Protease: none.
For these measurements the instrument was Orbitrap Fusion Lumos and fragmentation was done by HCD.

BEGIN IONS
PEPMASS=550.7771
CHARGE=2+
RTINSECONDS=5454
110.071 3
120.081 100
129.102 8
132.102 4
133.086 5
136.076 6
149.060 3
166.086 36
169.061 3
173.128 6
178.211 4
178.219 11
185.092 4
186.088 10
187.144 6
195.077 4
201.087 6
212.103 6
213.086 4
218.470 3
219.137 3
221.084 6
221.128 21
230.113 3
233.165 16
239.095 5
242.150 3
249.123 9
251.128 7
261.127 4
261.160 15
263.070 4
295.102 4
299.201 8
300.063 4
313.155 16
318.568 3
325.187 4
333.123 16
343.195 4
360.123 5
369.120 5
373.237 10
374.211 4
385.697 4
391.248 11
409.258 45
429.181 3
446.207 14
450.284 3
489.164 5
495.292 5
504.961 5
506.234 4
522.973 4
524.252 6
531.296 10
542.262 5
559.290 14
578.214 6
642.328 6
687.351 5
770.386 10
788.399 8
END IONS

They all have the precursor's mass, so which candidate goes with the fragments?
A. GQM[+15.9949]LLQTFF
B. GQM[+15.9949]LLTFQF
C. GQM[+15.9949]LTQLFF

A, that is, GQM[+15.9949]LLQTFF.

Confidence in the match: 0.99
Peak identities: 120.081 [imm F], 166.086 [y1+], 221.128 [internal-TF-CO], 333.123 [b3+], 313.155 [y2+], 446.207 [b4+], 559.290 [b5+], 531.296 [a5+], 186.088 [b2+], 770.386 [b7-H2O+], 249.123 [internal-TF], 788.399 [b7+], 212.103 [internal-QT-H2O], 524.252 [y4-H2O+], 687.351 [b6+], 495.292 [b5-CH4SO+], 542.262 [y4+], 261.127 [internal-M[+15.9949]L], 325.187 [internal-LQT-H2O], 343.195 [internal-LQT], 374.211 [internal-M[+15.9949]LL], 230.113 [internal-QT], 429.181 [b4-NH3+], 242.150 [internal-LQ], 169.061 [b2-NH3+]